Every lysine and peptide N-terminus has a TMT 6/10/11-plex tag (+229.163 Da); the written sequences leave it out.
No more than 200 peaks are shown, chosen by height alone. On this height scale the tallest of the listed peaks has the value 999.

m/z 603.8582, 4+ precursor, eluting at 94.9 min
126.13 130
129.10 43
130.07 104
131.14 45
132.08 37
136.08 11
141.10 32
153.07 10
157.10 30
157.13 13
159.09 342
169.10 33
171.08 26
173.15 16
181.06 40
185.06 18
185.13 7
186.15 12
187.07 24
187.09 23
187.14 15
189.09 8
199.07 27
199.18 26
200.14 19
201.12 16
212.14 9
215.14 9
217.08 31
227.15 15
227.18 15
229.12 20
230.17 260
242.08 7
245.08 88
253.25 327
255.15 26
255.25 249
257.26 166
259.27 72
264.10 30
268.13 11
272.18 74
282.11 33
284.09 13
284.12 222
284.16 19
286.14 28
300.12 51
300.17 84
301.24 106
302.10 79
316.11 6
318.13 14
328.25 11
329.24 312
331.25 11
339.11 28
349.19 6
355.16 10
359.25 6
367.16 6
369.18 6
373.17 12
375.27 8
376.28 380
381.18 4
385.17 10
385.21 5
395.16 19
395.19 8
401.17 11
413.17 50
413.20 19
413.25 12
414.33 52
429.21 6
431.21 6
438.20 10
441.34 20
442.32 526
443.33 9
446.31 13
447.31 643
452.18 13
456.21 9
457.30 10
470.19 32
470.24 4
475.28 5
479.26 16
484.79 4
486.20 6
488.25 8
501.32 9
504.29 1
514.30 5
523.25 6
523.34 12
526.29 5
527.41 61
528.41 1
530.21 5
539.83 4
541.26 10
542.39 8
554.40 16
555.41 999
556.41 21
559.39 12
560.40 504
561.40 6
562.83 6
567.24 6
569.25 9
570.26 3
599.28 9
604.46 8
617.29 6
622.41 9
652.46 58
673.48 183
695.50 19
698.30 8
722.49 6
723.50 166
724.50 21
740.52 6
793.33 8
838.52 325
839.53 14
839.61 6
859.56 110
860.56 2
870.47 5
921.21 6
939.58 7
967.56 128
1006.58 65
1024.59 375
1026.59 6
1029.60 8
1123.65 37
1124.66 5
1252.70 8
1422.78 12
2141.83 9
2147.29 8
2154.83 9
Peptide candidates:
  VILPADEGVESTIWLLAK	confident, 99%
PTMs: only the fixed ones | Theoretical neutral mass: 2411.4081 Da | Precursor error: -1.8 ppm | Matched intensity: 81% | Bonds covered: 15 of 17 | Neutral mass: 2411.404 Da | Stretches of unproven order: S11-I13
Marked peaks: b3 (555.41), y2 (447.31), b2 (442.32), y3 (560.40), y1 (376.28), b8 (1024.59), imm. W (159.09), b6 (838.52), b1 (329.24), cleaved tag (230.17), internal PAD (284.12), y4 (673.48), b5 (723.50), reporter ion (126.13), b7 (967.56), y5 (859.56), a1 (301.24), internal DE (245.08), internal IW (300.17), internal DEG (302.10), internal IW-CO (272.18), b8-H2O (1006.58), a3 (527.41), b4 (652.46), a2 (414.33), internal EST-H2O (300.12), internal PADE (413.17), reporter ion (131.14), internal GV-CO (129.10), b9 (1123.65), internal PA (169.10), internal PA-CO (141.10), internal PADEG (470.19), internal ES (217.08), internal GV (157.10), internal EGV (286.14), internal ES-H2O (199.07), internal IL-CO (199.18), internal ST-H2O (171.08), internal AD (187.07), b5 iso1 (724.50), b3 iso1 (556.41), internal VE (229.12), a5 (695.50), internal VE-CO (201.12), internal TI-CO (187.14), internal IL (227.18), internal EST (318.13), b6 iso1 (839.53), internal DEG-H2O (284.09), internal LA-CO (157.13), internal IWL (413.25), b12-H2O (1422.78), internal GVES (373.17), internal EGV-H2O (268.13), internal DEGV (401.17), internal TI (215.14), b2 iso1 (443.33), internal PADEGV (569.25), internal ST (189.09), internal STIW (488.25), y3-H2O (542.39), b10 (1252.70), a7 (939.58), internal LA (185.13), internal ADE (316.11), internal ESTI (431.21), y1-NH3 (359.25), y3 iso1 (561.40), internal TIWL (514.30), b9 iso1 (1124.66), internal PADEGV iso1 (570.26), y5 iso1 (860.56), a3 iso1 (528.41)

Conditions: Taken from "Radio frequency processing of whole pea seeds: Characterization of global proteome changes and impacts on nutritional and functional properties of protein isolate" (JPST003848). Sample origin: Lathyrus oleraceus subsp. oleraceus. Sample conditions: material: seed protein isolate. Proteolysis was carried out with trypsin. Acquisition was done on Q Exactive.